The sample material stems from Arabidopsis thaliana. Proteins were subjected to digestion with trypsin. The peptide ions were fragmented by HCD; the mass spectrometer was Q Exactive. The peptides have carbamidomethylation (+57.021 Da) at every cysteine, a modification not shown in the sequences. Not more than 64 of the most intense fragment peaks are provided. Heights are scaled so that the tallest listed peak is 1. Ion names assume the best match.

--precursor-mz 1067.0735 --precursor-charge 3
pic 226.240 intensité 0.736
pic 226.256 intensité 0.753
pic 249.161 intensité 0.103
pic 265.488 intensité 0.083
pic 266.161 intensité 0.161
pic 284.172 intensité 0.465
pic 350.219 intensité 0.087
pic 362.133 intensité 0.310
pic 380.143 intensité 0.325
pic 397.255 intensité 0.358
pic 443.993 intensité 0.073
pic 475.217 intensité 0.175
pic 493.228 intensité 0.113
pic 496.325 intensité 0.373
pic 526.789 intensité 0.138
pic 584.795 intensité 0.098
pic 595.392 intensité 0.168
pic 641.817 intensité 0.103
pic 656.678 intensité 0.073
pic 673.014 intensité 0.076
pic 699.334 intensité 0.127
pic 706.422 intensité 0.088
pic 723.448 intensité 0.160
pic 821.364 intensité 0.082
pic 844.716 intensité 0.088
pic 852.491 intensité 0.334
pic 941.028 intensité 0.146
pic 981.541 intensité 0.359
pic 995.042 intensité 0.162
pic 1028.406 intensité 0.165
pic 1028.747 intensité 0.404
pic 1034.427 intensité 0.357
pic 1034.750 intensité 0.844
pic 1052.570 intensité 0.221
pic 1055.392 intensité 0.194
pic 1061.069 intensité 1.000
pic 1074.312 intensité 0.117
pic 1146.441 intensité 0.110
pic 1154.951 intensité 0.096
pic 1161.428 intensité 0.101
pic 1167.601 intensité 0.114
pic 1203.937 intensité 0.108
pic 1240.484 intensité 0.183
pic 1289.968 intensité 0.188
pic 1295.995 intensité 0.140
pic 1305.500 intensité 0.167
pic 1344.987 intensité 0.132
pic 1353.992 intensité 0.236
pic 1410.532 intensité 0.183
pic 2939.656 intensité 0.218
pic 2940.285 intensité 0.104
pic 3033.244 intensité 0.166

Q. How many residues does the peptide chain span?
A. Residues: 27.

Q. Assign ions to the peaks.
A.
284.172,y2 +HK
397.255,y3 +I
496.325,y4 +V
595.392,y5 +V
723.448,y6 +Q
852.491,y7 +E
981.541,y8 +E
1052.570,y9 +A
526.789,y9 2+
1167.601,y10 +D
641.817,y11 2+ +D
699.334,y12 2+ +D
821.364,y14 2+ +ED
1353.992,y23 2+
1410.532,y24 2+ +L
995.042,y25 3+ +Y
380.143,b3 +ESY
493.228,b4 +L
1161.428,b10
1074.312,b18 2+
266.161,y2-H2O
706.422,y6-NH3
1240.484,y22-H3PO4 2+
1344.987,y23-H2O 2+
362.133,b3-H2O
475.217,b4-H2O
1061.069,p-H2O 3+
350.219,internal-VIH

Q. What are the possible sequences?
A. ESYLEGDDHDS[+79.9663]DDEDDDDAEEQVVIHK
Confidence in the match: 0.99
Could also be: none close